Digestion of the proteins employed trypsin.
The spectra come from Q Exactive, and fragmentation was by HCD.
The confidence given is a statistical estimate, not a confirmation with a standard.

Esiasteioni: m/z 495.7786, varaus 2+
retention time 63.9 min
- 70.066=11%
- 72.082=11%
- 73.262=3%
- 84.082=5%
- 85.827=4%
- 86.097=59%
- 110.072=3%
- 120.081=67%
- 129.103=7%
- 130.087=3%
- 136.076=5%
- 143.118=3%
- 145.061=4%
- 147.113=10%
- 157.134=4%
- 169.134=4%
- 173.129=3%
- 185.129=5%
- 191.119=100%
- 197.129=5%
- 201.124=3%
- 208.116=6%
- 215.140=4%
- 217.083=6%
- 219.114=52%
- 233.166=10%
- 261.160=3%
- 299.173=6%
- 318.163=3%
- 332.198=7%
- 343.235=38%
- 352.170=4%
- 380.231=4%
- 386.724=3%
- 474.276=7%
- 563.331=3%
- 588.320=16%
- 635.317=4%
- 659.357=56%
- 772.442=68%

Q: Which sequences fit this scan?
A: AFLANMPVK [99%]

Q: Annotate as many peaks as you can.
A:
immonium P: 70.066
immonium V: 72.082
immonium K-NH3: 84.082
immonium L/I: 86.097
immonium F: 120.081
y1-H2O+: 129.103
y1-NH3+: 130.087
y1+: 147.113
LA-CO internal: 157.134
PV-CO internal: 169.134
LA internal: 185.129
a2+: 191.119
PV internal: 197.129
b2+: 219.114
FL-CO internal: 233.166
FL internal: 261.160
LAN internal: 299.173
b3+: 332.198
y3+: 343.235
y7++: 386.724
y4+: 474.276
y5+: 588.320
y6+: 659.357
y7+: 772.442

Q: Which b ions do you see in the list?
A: b2 and b3.

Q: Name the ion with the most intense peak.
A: The signal at m/z 191.119 is annotated a2+: the first 2 residues (AF), charge 1+, minus CO.

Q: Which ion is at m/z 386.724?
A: For m/z 386.724, the assignment is y7++: the last 7 residues (LANMPVK), charge 2+.

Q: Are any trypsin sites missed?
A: Zero.